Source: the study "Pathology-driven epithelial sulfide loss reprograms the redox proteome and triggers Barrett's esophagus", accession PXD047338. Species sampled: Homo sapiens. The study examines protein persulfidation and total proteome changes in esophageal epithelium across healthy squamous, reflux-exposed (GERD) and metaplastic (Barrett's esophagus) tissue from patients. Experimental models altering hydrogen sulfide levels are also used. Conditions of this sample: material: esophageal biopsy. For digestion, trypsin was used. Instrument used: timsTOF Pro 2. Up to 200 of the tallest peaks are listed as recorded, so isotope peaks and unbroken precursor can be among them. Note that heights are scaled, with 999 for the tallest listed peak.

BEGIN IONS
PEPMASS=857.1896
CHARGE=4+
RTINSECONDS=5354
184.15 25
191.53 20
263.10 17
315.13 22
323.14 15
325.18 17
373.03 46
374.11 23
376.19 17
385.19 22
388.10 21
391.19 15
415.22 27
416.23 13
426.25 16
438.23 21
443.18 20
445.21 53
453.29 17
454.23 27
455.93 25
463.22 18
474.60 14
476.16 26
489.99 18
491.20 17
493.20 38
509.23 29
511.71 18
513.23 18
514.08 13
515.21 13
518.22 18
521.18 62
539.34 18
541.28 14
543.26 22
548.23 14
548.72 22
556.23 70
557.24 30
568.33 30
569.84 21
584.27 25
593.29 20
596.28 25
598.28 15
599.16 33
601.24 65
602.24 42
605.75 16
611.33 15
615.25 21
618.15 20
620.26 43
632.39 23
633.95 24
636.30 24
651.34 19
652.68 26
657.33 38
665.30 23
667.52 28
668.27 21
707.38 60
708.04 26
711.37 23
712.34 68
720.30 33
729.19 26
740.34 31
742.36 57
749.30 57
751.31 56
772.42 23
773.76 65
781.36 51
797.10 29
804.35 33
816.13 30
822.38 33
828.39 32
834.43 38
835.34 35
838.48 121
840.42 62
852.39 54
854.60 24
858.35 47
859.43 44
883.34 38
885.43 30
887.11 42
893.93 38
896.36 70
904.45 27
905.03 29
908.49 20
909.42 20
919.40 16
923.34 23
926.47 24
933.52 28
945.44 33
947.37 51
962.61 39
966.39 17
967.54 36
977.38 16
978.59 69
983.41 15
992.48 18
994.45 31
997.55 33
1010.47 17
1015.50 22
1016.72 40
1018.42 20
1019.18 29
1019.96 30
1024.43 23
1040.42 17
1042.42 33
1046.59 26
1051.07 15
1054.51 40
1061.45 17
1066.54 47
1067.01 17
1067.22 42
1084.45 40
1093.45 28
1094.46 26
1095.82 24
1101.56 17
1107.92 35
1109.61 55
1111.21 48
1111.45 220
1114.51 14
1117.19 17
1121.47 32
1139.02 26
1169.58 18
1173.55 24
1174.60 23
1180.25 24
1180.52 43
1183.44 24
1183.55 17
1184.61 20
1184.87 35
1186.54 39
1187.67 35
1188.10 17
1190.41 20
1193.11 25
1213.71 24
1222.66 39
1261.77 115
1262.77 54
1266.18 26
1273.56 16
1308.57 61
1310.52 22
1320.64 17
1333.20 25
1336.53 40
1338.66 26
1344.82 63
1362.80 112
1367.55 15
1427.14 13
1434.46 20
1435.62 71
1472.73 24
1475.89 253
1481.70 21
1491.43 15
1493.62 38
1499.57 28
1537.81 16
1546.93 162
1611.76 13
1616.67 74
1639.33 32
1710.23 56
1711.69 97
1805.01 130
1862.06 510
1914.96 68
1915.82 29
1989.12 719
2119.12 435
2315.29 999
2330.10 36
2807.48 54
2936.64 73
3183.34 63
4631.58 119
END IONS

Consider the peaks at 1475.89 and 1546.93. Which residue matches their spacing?
Peak-to-peak difference 71.04; matches alanine (A), residue mass 71.04.

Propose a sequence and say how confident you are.
VEFDEEFSGAPVEGAGEEALTPSVPINKGPKPK
Probability correct: 0.99
Competing matches: -

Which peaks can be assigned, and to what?
y(9) (978.59) | y(10)(2+) (539.34) | y(12) (1261.77) | y(13) (1362.80) | y(14) (1475.89) | y(15) (1546.93) | y(16)(2+) (838.48) | y(17) (1805.01) | y(18) (1862.06) | y(21) (2119.12) | y(22)(2+) (1109.61) | y(23) (2315.29) | y(23)(3+) (772.42) | y(31)(3+) (1066.54) | b(3) (376.19) | b(4) (491.20) | b(5) (620.26) | b(6) (749.30) | b(7) (896.36) | b(8) (983.41) | b(9) (1040.42) | b(10) (1111.45) | b(14) (1493.62) | y(13)-H2O (1344.82) | y(21)-H2O(2+) (1051.07) | b(10)-H2O (1093.45) | a(4) (463.22) | EGAG internal (315.13) | PIN internal (325.18) | EALT internal (415.22) | PVEGA internal (454.23) | EALT internal+i (416.23) | b(10)-H2O+i (1094.46) | y(12)+i (1262.77)

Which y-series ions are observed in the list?
y9, y10, y12, y13, y14, y15, y16, y17, y18, y21, y22, y23 and y31.

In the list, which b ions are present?
b3, b4, b5, b6, b7, b8, b9, b10 and b14.